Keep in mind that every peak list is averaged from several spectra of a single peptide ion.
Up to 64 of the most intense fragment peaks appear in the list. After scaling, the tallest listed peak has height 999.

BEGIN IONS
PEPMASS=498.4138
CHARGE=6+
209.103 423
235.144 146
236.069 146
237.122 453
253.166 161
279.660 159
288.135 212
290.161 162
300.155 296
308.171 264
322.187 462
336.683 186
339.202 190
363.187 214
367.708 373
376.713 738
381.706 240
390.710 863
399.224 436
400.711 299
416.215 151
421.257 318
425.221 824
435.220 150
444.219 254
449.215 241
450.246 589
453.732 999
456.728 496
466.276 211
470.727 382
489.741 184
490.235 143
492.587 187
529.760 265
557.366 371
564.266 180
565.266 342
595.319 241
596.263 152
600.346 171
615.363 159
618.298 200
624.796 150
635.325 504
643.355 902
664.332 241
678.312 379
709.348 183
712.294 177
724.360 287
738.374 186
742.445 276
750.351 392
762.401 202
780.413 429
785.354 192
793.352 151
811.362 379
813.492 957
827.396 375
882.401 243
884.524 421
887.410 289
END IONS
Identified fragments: {"322.187": "y2", "450.246": "y4", "635.325": "y6", "750.351": "y7", "887.410": "y8", "738.374": "y13(2+)", "492.587": "y13(3+)", "209.103": "b2", "308.171": "b3", "421.257": "b4", "279.660": "b5(2+)", "336.683": "b6(2+)", "400.711": "b7(2+)", "529.760": "b10(2+)", "618.298": "y6-NH3", "624.796": "y11-NH3(2+)", "290.161": "b3-H2O", "435.220": "b8-H2O(2+)", "564.266": "b11-H2O(2+)", "339.202": "internal PLQ"}
Peptide: HAVIHNQSNGSTYTPLQHIHN[Deamidated]GQGAFR (0.99)
Chemical formula: C129H193N43O40
Theoretical neutral mass: 2984.4390 Da
Matched intensity: 27%
Cleavages seen: 13 of 26
Source protein: 2-oxoglutarate dehydrogenase E1 component (sucA, P0AFG3)
Position in protein: 627-653
Order not fixed by the main ion series: H1-A2, S8-G10, S11-T14, P15-I19, G22-Q23, G24-A25, F26-R27

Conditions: Sample: Escherichia coli. Method used for fragmentation: HCD.